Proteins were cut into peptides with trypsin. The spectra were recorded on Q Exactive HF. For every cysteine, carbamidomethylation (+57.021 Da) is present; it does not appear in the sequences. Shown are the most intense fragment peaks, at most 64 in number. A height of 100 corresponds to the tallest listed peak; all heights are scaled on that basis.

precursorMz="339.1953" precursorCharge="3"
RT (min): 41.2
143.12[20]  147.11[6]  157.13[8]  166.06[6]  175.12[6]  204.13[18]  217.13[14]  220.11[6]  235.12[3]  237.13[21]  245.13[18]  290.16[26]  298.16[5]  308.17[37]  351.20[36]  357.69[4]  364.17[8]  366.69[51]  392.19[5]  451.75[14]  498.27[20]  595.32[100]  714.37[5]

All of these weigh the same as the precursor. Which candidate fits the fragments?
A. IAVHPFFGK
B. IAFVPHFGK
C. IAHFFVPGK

The peptide is IAVHPFFGK (A). Matched b and y ions stand at 8 for A, 4 for B and 3 for C.

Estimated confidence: very strong
Fragment ions: 147.11 y(1), 204.13 y(2), 351.20 y(3), 498.27 y(4), 595.32 y(5), 298.16 y(5)++, 366.69 y(6)++, 451.75 y(8)++, 157.13 a(2), 217.13 int. PF-CO, 235.12 int. HP, 237.13 int. VH, 245.13 int. PF, 308.17 int. AVH, 392.19 int. PFF